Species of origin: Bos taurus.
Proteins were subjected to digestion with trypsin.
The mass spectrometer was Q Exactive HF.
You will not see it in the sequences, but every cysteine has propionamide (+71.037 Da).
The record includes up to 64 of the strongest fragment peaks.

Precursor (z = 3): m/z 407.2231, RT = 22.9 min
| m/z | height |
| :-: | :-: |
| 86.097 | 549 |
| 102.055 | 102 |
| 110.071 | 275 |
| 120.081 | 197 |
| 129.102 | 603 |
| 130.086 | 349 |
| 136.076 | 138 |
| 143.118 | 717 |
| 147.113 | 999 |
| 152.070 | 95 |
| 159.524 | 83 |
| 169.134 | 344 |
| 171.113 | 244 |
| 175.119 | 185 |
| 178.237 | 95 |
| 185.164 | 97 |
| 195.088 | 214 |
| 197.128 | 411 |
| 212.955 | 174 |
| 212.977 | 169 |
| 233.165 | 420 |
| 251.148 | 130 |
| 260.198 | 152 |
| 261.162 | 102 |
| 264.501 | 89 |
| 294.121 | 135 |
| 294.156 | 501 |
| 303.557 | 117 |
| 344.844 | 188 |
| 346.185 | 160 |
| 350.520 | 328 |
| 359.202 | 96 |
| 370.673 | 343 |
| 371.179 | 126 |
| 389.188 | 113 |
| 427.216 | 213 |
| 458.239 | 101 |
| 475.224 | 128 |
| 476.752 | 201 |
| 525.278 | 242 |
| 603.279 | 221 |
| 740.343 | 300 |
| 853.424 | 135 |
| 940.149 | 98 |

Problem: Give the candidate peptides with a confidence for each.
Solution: AVPVIHQEGNR [0.99]

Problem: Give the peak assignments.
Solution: immonium L/I 86.10, immonium E 102.06, immonium H 110.07, a2 143.12, b2 171.11, y1 175.12, y3 346.19, y9^3 350.52, y6^2 370.67, y7^2 427.22, y4 475.22, y8^2 476.75, y9^2 525.28, y5 603.28, y6 740.34, y7 853.42